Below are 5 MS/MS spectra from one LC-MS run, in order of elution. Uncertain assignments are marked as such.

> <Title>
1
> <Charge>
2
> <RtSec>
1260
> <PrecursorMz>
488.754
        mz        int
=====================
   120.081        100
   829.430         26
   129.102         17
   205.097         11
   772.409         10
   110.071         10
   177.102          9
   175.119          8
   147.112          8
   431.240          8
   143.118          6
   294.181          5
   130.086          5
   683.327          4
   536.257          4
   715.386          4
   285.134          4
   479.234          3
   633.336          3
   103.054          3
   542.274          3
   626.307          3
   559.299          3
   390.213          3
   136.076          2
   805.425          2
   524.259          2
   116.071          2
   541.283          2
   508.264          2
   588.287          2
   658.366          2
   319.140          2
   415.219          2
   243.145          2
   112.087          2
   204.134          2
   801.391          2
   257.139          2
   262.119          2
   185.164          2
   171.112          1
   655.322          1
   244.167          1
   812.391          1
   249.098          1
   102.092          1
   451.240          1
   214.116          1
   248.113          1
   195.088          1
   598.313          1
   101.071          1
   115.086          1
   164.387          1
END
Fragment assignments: {"147.11": "y_1+", "294.18": "y_2+", "431.24": "y_3+", "559.30": "y_4+", "658.37": "y_5+", "715.39": "y_6+", "772.41": "y_7+", "829.43": "y_8+", "415.22": "y_8++", "205.10": "b_2+", "262.12": "b_3+", "319.14": "b_4+", "683.33": "b_7+", "129.10": "y_1-H2O+", "130.09": "y_1-NH3+", "541.28": "y_4-H2O+", "542.27": "y_4-NH3+", "177.10": "a_2+", "214.12": "int. GGV", "257.14": "int. HF-CO", "285.13": "int. HF", "101.07": "immonium Q", "110.07": "immonium H", "120.08": "immonium F"}
Candidate: FGGGVQHFK, probability 0.99

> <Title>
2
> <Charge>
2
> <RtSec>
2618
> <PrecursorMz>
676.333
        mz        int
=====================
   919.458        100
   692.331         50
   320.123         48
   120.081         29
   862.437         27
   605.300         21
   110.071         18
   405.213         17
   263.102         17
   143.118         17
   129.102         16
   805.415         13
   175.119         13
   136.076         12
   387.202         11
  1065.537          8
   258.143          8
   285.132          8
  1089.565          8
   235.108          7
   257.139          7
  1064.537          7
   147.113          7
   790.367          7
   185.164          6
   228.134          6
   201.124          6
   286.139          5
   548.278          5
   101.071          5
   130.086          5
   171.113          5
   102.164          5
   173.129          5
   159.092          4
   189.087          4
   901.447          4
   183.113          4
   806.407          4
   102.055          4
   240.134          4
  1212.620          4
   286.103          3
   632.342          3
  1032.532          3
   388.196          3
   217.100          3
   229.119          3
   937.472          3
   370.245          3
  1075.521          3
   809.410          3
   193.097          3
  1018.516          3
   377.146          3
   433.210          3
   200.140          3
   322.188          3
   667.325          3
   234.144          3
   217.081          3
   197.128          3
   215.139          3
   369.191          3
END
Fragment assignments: {"175.12": "y_1+", "548.28": "y_6+", "605.30": "y_7+", "692.33": "y_8+", "805.42": "y_9+", "862.44": "y_10+", "919.46": "y_11+", "1032.53": "y_12+", "1089.57": "y_13+", "263.10": "b_2+", "320.12": "b_3+", "433.21": "b_4+", "901.45": "y_11-H2O+", "235.11": "a_2+", "405.21": "a_4+", "667.33": "prec-H2O++", "143.12": "int. GI-CO", "171.11": "int. GI", "173.13": "int. IS-CO", "183.11": "int. IS-H2O", "189.09": "int. TS", "201.12": "int. IS", "228.13": "int. GIG", "240.13": "int. GIS-H2O", "258.14": "int. GIS", "286.14": "int. DGI", "120.08": "immonium F"}
Candidate: FDGIGGISGGGATSR, probability 0.50 or FDGIGGLSGGGATSR, probability 0.50
Mass alone cannot separate the I and L versions.

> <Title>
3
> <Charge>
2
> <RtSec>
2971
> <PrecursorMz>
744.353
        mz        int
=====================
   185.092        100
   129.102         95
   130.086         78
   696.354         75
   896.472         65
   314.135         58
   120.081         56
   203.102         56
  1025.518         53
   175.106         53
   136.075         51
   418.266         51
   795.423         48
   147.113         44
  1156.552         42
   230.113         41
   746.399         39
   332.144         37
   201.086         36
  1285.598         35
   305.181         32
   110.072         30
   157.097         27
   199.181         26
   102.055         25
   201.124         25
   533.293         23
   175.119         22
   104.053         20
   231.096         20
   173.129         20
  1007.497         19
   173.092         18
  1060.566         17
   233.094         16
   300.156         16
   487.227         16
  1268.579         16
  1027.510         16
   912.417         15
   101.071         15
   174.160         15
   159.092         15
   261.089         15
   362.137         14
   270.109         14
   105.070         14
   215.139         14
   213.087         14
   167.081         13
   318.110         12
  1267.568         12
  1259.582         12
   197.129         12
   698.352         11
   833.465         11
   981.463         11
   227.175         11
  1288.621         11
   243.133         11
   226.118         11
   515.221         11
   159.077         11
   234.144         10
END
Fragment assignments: {"147.11": "y_1+", "305.18": "y_3+", "418.27": "y_4+", "533.29": "y_5+", "696.35": "y_6+", "795.42": "y_7+", "896.47": "y_8+", "1025.52": "y_9+", "1156.55": "y_10+", "1285.60": "y_11+", "203.10": "b_2+", "332.14": "b_3+", "129.10": "y_1-H2O+", "130.09": "y_1-NH3+", "1007.50": "y_9-H2O+", "1268.58": "y_11-NH3+", "185.09": "b_2-H2O+", "314.14": "b_3-H2O+", "175.11": "a_2+", "159.08": "int. GT", "173.13": "int. TV-CO", "201.12": "int. TV", "213.09": "int. TE-H2O", "231.10": "int. TE", "233.09": "int. EM-CO", "261.09": "int. EM", "362.14": "int. TEM", "102.06": "immonium E", "104.05": "immonium M", "136.08": "immonium Y"}
Candidate: TTEMETVYDLGTK, probability 0.99

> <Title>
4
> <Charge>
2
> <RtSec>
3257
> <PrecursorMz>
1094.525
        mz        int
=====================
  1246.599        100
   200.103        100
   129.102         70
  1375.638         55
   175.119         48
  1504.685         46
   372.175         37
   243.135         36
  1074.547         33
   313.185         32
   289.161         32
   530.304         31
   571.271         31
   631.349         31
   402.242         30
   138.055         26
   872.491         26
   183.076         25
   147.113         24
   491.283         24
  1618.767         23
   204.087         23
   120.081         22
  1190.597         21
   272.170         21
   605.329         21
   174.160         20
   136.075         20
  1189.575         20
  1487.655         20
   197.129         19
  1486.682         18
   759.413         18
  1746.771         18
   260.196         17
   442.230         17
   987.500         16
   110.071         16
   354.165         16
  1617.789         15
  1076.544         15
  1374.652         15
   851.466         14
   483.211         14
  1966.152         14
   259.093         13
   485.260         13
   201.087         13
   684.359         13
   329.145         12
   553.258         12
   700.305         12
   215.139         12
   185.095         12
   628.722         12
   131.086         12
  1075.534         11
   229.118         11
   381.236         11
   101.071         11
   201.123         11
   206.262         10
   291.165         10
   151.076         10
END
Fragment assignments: nothing assigned
Candidate: unassigned

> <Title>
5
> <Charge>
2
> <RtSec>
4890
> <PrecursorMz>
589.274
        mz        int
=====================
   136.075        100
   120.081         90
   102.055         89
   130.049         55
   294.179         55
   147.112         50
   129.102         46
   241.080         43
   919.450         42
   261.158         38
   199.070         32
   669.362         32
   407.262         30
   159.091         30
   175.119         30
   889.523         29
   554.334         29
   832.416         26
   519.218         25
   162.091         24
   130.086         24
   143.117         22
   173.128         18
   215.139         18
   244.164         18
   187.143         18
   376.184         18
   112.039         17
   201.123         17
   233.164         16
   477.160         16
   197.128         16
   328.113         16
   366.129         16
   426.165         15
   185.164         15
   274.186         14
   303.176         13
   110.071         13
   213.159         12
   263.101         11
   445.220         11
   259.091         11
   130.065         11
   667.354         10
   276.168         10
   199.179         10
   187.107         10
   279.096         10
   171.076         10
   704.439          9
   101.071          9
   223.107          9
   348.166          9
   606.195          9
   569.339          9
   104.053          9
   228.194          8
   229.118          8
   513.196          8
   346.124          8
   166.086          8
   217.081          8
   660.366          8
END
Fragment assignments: {"147.11": "y_1+", "294.18": "y_2+", "407.26": "y_3+", "554.33": "y_4+", "669.36": "y_5+", "832.42": "y_6+", "919.45": "y_7+", "130.05": "b_1+", "259.09": "b_2+", "346.12": "b_3+", "129.10": "y_1-H2O+", "130.09": "y_1-NH3+", "276.17": "y_2-H2O+", "241.08": "b_2-H2O+", "328.11": "b_3-H2O+", "606.20": "b_5-H2O+", "102.06": "a_1+", "199.07": "int. ES-H2O", "217.08": "int. ES", "233.16": "int. FL-CO", "261.16": "int. FL", "263.10": "int. DF", "279.10": "int. YD", "366.13": "int. SYD", "376.18": "int. DFL", "426.17": "int. YDF", "513.20": "int. SYDF", "120.08": "immonium F", "136.08": "immonium Y"}
Candidate: [Acetyl]-SESYDFLFK, probability 0.99

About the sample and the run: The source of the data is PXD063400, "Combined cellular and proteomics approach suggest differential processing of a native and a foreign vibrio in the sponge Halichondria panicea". Sample details: organism: Halichondria panicea; material: dissociated sponge cells. Protein cleavage by trypsin. These are HCD spectra acquired on Q Exactive Plus.